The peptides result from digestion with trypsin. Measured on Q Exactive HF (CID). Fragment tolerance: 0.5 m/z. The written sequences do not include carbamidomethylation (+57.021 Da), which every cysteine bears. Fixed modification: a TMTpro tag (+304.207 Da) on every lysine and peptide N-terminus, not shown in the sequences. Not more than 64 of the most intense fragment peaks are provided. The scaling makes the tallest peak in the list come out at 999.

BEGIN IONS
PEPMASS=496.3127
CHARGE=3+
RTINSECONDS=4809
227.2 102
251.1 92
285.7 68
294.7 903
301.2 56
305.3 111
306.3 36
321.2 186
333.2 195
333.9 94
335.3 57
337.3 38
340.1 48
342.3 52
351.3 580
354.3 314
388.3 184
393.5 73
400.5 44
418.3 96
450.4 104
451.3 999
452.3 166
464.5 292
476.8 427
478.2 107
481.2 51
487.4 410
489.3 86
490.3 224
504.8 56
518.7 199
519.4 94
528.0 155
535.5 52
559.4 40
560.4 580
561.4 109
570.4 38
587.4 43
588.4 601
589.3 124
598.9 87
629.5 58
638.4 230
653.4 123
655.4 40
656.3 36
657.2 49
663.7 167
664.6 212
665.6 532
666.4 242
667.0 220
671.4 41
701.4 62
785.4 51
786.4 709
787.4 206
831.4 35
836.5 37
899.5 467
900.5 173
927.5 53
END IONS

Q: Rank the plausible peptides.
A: IAAPELHK 99%

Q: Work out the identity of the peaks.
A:
294.7	y2++
351.3	y3++
418.3	b1
450.4	b6++
451.3	y1
452.3	y1 iso1
464.5	y5++
489.3	b2
490.3	parent-H2O+++
518.7	b7++
535.5	y7++
560.4	b3
561.4	b3 iso1
570.4	y2-H2O
588.4	y2
589.3	y2 iso1
701.4	y3
786.4	b5
787.4	b5 iso1
899.5	b6
900.5	b6 iso1
927.5	y5

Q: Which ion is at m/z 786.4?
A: m/z 786.4 is due to b5, that is, the first 5 residues (IAAPE), charge 1+.